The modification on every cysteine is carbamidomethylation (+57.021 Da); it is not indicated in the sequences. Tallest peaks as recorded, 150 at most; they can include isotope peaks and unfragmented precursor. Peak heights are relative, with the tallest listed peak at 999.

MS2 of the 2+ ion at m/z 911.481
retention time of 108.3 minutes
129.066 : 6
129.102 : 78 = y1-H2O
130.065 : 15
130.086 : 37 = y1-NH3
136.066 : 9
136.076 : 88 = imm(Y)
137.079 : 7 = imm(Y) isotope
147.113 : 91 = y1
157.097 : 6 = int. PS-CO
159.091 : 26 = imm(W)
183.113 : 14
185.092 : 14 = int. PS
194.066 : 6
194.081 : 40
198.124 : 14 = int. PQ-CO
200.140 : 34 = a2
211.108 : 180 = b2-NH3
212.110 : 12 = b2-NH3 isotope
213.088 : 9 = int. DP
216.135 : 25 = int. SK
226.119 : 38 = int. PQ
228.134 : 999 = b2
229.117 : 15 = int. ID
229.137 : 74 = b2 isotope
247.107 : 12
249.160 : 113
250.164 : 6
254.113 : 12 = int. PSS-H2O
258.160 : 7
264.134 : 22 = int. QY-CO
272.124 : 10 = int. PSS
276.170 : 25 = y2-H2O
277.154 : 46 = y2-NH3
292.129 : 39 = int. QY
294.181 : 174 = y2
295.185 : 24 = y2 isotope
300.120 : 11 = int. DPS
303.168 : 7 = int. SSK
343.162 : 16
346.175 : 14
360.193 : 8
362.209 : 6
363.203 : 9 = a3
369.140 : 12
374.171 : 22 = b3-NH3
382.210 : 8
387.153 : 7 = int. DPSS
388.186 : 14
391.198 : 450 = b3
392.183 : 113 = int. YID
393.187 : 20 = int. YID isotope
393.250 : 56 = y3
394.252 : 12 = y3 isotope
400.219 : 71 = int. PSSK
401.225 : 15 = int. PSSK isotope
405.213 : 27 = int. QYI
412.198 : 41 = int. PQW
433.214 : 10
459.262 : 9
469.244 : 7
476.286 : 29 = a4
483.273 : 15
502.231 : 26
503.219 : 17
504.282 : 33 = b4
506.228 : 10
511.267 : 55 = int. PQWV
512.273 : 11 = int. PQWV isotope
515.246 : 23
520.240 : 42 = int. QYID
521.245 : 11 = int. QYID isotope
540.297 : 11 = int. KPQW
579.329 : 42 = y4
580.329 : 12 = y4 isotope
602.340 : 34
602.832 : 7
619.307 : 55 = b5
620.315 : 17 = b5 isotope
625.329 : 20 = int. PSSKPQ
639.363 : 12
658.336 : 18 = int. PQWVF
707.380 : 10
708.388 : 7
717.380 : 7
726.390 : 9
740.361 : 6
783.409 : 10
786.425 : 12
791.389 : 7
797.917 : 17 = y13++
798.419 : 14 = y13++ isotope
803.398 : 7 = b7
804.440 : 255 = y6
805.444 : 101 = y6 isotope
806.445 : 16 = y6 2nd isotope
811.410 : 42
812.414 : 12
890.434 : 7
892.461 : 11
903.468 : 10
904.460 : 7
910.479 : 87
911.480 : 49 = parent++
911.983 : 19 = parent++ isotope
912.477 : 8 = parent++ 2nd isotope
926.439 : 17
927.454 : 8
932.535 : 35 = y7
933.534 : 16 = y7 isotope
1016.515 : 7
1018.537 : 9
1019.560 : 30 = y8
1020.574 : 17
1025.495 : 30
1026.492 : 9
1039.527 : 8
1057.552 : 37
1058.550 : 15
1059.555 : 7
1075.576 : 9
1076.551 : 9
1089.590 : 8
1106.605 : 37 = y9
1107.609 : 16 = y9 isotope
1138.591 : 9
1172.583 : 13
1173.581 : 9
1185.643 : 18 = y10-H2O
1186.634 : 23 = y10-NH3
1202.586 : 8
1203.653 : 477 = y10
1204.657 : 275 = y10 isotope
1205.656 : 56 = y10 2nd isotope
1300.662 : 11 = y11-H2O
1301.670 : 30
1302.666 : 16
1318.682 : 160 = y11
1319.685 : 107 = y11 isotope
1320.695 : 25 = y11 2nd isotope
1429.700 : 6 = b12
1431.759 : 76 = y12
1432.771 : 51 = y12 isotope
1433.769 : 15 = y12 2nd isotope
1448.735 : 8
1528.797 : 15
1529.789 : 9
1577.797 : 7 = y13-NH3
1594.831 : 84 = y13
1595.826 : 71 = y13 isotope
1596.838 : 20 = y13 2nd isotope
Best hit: VQYIDPSSKPQWVFK
Assignment confidence: near certain
Next best: nothing close
PTMs: none
Formula: C87H128N20O23
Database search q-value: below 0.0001
Precursor neutral mass: 1820.947 Da
Residues the ladder does not order: V1-Q2, P10-Q11

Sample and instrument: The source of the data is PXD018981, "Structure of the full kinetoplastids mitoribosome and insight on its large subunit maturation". Species listed for the study: Leishmania tarentolae and Trypanosoma cruzi cruzi. Cryo-EM study of mitoribosomes purified from the kinetoplastid parasites Leishmania tarentolae and Trypanosoma cruzi. Proteomics of the purified mitoribosome samples identifies their protein composition. The two species are analysed separately, without a treatment comparison. The protease here was trypsin. Instrument: Q Exactive.